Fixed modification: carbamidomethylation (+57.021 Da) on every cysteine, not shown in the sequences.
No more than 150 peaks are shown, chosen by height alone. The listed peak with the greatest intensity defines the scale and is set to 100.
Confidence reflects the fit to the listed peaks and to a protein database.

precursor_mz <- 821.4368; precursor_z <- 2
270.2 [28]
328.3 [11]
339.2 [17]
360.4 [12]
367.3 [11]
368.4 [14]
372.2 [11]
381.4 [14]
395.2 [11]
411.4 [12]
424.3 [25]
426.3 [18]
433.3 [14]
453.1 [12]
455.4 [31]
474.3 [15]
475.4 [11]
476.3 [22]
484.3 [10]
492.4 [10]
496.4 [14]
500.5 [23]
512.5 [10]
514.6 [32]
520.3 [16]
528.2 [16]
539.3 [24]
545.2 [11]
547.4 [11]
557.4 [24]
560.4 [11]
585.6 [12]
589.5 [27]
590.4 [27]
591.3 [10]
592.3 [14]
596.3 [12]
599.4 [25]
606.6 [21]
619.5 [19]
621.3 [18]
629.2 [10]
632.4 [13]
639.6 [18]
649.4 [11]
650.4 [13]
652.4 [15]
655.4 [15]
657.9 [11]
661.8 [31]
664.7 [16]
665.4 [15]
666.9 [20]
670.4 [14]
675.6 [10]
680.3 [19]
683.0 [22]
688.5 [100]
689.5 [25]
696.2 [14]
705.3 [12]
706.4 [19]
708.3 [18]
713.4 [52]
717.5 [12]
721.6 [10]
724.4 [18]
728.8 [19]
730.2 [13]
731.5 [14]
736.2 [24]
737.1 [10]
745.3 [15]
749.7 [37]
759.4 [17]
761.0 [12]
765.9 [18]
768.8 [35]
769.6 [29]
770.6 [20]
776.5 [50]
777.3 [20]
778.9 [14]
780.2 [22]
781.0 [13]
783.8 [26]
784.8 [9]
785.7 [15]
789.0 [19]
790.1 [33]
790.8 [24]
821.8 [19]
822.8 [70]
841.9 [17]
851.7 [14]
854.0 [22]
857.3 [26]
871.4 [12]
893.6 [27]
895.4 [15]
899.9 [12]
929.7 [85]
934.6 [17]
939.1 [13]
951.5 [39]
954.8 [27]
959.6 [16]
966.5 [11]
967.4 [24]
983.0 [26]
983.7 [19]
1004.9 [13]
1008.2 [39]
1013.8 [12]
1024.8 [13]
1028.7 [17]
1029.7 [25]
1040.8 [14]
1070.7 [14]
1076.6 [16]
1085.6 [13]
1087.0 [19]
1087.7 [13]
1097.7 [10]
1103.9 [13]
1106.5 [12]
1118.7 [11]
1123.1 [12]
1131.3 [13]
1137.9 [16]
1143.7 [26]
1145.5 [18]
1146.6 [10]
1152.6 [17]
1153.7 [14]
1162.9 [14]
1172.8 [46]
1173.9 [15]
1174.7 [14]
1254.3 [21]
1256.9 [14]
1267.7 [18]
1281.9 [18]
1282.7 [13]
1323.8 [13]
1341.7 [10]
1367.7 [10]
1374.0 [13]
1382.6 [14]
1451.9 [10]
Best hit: PGDSLSGVLKPDDTLK [secure]
PTMs: none
Formula: C71H120N18O26
Calculated mass: 1640.8621 Da
Bonds covered: 6 of 15
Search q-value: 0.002
Fragment assignments:
b3: 270.2
b4-H2O: 339.2
b6-H2O: 539.3
b6: 557.4
b7-H2O: 596.3
y6: 688.5
y6 13C: 689.5
b8: 713.4
y8: 929.7
b10: 954.8
y9: 1028.7
y11: 1172.8
y11 13C: 1173.9

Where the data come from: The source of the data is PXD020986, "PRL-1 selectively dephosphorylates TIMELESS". Biological source: Drosophila melanogaster. The sample: strain: S2; material: cells, immunoprecipitated gel band. Digestion protease: trypsin. The fragmentation method was CID, and the measurements were made on LTQ Orbitrap Elite. The fragment scans are low resolution (about ±0.5 m/z).